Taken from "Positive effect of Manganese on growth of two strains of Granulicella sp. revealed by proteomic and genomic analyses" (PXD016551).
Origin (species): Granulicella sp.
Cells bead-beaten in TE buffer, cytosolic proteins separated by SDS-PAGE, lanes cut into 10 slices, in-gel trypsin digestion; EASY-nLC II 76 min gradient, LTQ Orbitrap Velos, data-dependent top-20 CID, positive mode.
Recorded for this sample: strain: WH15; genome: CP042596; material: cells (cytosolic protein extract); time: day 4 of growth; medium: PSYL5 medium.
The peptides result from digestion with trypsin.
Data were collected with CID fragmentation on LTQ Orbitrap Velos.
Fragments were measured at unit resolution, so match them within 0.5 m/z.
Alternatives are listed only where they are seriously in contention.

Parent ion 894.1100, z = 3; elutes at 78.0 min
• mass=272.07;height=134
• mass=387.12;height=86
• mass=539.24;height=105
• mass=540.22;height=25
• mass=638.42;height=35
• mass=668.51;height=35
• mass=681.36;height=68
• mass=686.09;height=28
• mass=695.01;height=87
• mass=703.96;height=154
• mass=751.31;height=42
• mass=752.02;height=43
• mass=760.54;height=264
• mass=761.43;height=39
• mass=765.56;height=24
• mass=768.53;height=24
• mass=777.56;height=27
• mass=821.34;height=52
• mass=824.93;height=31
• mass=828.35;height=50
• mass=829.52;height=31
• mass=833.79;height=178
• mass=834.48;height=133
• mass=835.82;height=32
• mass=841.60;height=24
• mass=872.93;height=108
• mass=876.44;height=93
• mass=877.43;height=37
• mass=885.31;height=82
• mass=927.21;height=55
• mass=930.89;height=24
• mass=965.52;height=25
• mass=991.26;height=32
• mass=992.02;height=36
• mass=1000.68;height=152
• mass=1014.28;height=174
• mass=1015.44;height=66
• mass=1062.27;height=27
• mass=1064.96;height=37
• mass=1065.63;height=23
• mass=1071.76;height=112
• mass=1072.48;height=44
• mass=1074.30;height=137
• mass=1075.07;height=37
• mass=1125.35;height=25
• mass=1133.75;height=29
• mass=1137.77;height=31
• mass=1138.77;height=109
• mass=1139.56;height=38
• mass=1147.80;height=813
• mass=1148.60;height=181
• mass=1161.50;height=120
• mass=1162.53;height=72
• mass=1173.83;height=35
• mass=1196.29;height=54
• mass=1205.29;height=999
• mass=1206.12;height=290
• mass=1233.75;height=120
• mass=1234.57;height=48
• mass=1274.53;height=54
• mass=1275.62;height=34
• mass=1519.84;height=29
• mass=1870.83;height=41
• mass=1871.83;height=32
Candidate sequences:
1. LRPGDPPTLDTATALFEGM(ox)FFDPR 99%
Mods: oxidation on M19; Intensity explained: 72%; Cleavages seen: 12 of 23; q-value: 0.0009
Peaks accounted for: [(1205.29, "b22++"), (1147.80, "b21++"), (760.54, "b15++"), (833.79, "b16++"), (1014.28, "y8"), (703.96, "b14++"), (1000.68, "b19++"), (1074.30, "b20++"), (272.07, "y2"), (834.48, "b8"), (1161.50, "y9"), (1071.76, "y19++"), (1138.77, "b21-H2O++"), (539.24, "b5"), (695.01, "b14-H2O++"), (387.12, "y3"), (885.31, "y7"), (1162.53, "y9 M+1"), (681.36, "y5"), (1015.44, "y8 M+1"), (927.21, "b18++"), (1274.53, "y10"), (828.35, "y6"), (1064.96, "b20-H2O++"), (668.51, "b13++"), (1275.62, "y10 M+1"), (824.93, "b16-H2O++"), (829.52, "y6 M+1"), (1519.84, "b15"), (540.22, "b5 M+1"), (965.52, "y17-H2O++")]